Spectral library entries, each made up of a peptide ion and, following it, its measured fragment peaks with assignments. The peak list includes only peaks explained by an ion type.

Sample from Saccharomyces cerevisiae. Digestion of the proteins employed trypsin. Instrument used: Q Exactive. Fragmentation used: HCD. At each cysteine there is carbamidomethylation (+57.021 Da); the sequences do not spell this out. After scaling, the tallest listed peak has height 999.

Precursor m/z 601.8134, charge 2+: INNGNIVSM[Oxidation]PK
	(129.1017,649) <y1-H2O>
	(130.0860,164) <y1-NH3>
	(147.1122,332) <y1>
	(211.1072,144) <b2-NH3>
	(228.1333,999) <b2>
	(244.1643,762) <y2>
	(478.2315,890) <y4>
	(513.3009,225) <y5-CH4SO>
	(577.2995,897) <y5>
	(690.3854,358) <y6>
	(797.4470,250) <y8-CH4SO>
	(861.4505,295) <y8>
	(911.4871,225) <y9-CH4SO>
	(975.4888,705) <y9>
How sure: firm, 99%

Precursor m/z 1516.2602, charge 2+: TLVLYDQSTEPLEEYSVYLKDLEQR
	(136.0750,40) <imm(Y)>
	(175.1182,104) <y1>
	(185.1641,37) <internal LV-CO>
	(187.1434,328) <a2>
	(213.1586,86) <internal LV>
	(215.1381,541) <b2>
	(277.1537,37) <internal LY>
	(303.1758,309) <y2>
	(314.2060,578) <b3>
	(392.1797,62) <internal LYD>
	(399.2939,39) <a4>
	(407.1539,36) <internal YDQ>
	(409.2788,81) <b4-H2O>
	(427.2896,179) <b4>
	(432.2184,102) <y3>
	(469.2275,63) <internal EPLE>
	(491.2479,69) <internal VLYD>
	(520.2369,85) <internal LYDQ>
	(545.3013,522) <y4>
	(590.3537,76) <b5>
	(660.3287,445) <y5>
	(705.3784,73) <b6>
	(788.4235,301) <y6>
	(815.4296,64) <b7-H2O>
	(833.4388,66) <b7>
	(901.5083,312) <y7>
	(920.4684,86) <b8>
	(941.4808,92) <y15 2+>
	(1064.5709,489) <y8>
	(1132.5421,119) <b10-H2O>
	(1150.5590,73) <b10>
	(1155.5586,125) <y19-NH3 2+>
	(1163.6401,100) <y9>
	(1164.0682,71) <y19 2+>
	(1250.6704,227) <y10>
	(1359.6531,77) <y22 2+>
	(1413.7369,219) <y11>
	(1507.2568,73) <parent-H2O 2+>
	(1507.7463,214) <parent-NH3 2+>
	(1542.7698,241) <y12>
	(1671.8049,118) <y13>
	(1864.9336,69) <y15-NH3>
	(1881.9532,999) <y15>
	(2010.9872,140) <y16>
	(2112.0334,120) <y17>
	(2199.0625,128) <y18>
	(2310.1235,33) <y19-NH3>
	(2327.1335,62) <y19>
	(2442.1501,68) <y20>
	(2443.1609,135) <y20 13C>
	(2487.2153,38) <b21>
	(2605.2280,64) <y21>
How sure: firm, 99%

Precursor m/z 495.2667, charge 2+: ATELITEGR
	(145.0968,235) <a2>
	(155.0815,495) <b2-H2O>
	(173.0918,266) <b2>
	(175.1185,268) <y1>
	(197.1284,130) <internal IT-H2O>
	(203.1021,101) <internal TE-CO>
	(215.1129,63) <y2-NH3>
	(215.1387,123) <internal IT>
	(223.1074,279) <y4-NH3 2+>
	(225.1217,61) <internal EL-H2O>
	(231.0972,259) <internal TE>
	(232.1400,503) <y2>
	(243.1335,133) <internal EL>
	(284.1233,479) <b3-H2O>
	(302.1338,227) <b3>
	(344.1810,77) <internal TEL>
	(361.1824,96) <y3>
	(415.2150,85) <b4>
	(462.2305,960) <y4>
	(575.3132,999) <y5>
	(688.3975,855) <y6>
	(817.4394,633) <y7>
How sure: firm, 99%

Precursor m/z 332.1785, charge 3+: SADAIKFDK
	(120.0805,300) <imm(F)>
	(129.1019,999) <y1-H2O>
	(130.0858,315) <y1-NH3>
	(131.0811,614) <a2>
	(141.0653,198) <b2-H2O>
	(147.1122,385) <y1>
	(159.0757,518) <b2>
	(187.0706,251) <internal AD>
	(242.1850,86) <internal IK>
	(244.1285,54) <y2-H2O>
	(258.1072,96) <internal ADA>
	(262.1383,234) <y2>
	(274.1016,95) <b3>
	(276.1687,25) <internal KF>
	(325.6958,27) <y5 2+>
	(361.2140,76) <y6 2+>
	(391.1952,142) <y3-H2O>
	(409.2066,460) <y3>
	(418.7284,155) <y7 2+>
	(460.2882,28) <internal AIKF>
	(504.2801,29) <internal IKFD>
	(519.2914,134) <y4-H2O>
	(537.3012,351) <y4>
	(650.3834,144) <y5>
	(721.4215,102) <y6>
How sure: firm, 99%

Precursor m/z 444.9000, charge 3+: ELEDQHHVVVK
	(129.1018,880) <y1-H2O>
	(130.0858,729) <y1-NH3>
	(147.1122,999) <y1>
	(173.1279,93) <y3 2+>
	(215.1380,740) <a2>
	(225.1223,372) <b2-H2O>
	(228.1697,125) <y2-H2O>
	(246.1801,740) <y2>
	(336.2014,163) <internal HVV>
	(345.2479,342) <y3>
	(359.7200,239) <y6 2+>
	(381.1489,121) <internal DQH>
	(415.2363,375) <y7-NH3 2+>
	(473.2607,127) <internal HHVV>
	(481.2619,274) <y8 2+>
	(518.2075,156) <internal DQHH>
	(536.7783,341) <y9-H2O 2+>
	(545.7826,231) <y9 2+>
	(581.3747,325) <y5>
	(718.4326,186) <y6>
	(871.3640,198) <b7-H2O>
How sure: firm, 99%

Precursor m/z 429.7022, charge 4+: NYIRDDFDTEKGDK
	(120.0808,999) <imm(F)>
	(129.1021,628) <y1-H2O>
	(130.0862,268) <y1-NH3>
	(136.0755,554) <imm(Y)>
	(147.1125,297) <y1>
	(250.1181,152) <a2>
	(301.1497,112) <y3-H2O>
	(319.1608,335) <y3>
	(339.1761,156) <y6 2+>
	(387.1618,210) <internal RDD>
	(396.6898,119) <y7 2+>
	(442.5345,130) <y11 3+>
	(447.2546,196) <y4>
	(470.2240,59) <y8 2+>
	(480.2318,151) <y12 3+>
	(480.5662,177) <y12 3+ 13C>
	(500.2452,340) <internal IRDD>
	(534.2291,42) <internal RDDF>
	(558.2887,47) <y5-H2O>
	(576.2972,124) <y5>
	(677.3449,155) <y6>
	(792.3730,91) <y7>
How sure: firm, 99%